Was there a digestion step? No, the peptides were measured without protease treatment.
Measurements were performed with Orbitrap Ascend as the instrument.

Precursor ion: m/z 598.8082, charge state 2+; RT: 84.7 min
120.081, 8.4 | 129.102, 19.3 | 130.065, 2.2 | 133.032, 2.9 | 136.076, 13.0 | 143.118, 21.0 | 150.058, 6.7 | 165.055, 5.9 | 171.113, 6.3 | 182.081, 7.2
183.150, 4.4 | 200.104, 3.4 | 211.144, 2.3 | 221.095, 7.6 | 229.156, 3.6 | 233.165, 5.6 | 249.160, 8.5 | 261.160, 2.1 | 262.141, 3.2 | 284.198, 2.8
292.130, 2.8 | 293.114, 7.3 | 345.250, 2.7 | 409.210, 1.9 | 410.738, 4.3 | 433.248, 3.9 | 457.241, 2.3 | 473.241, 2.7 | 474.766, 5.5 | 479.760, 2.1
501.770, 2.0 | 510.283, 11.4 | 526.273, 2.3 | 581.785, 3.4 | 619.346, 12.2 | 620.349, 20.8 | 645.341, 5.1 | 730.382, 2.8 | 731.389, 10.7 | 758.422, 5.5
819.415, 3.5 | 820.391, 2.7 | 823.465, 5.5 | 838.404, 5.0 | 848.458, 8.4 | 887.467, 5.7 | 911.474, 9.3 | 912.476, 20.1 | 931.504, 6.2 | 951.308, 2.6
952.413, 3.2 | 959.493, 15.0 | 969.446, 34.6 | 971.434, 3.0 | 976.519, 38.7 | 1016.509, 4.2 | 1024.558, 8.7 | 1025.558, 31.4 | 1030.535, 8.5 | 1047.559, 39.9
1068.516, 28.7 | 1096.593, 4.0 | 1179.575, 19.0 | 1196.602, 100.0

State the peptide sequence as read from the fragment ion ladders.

Precursor: m/z 598.8082; charge: 2+; neutral mass: 1195.602 Da.

y-ion ladder, read starting at the C-terminus, from H2O plus a proton (19.018):
y1 150.058: +131.040 = M
y2 221.095: +71.037 = A
y 838.404: +617.309 = a gap of unknown composition
y 969.446: +131.042 = M
y 1068.516: +99.070 = V
Difference between MH+ and the last y ion: 128.09 = K

Starting from a proton (1.007), the b series reads from the N-terminus:
b 848.458: +847.451 = a gap of unknown composition
b 976.519: +128.061 = Q
b 1047.559: +71.040 = A
Subtract the last b ion from the whole peptide (MH+, less water): 131.04 = M

Given the precursor mass, the b ion at 848.458 and the y ion at 838.404 break bonds that are 489.25 apart: a gap of unknown composition

So far the sequence reads KVM<489.25>QAM, with masses in place of the unread parts.

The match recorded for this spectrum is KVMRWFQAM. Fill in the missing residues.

489.25: RWF, 489.249 by calculation
Peptide mass: 1195.599 Da (calculated).

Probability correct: 0.99
Fragment ions: 1196.602 p, 1047.559 b8, 976.519 b7, 969.446 y7, 1068.516 y8, 959.493 b7-NH3, 1030.535 b8-NH3, 848.458 b6, 120.081 imm F, 221.095 y2, 150.058 y1, 838.404 y6, 952.413 y7-NH3, 211.144 b2-NH3, 479.760 b7-H2O^2+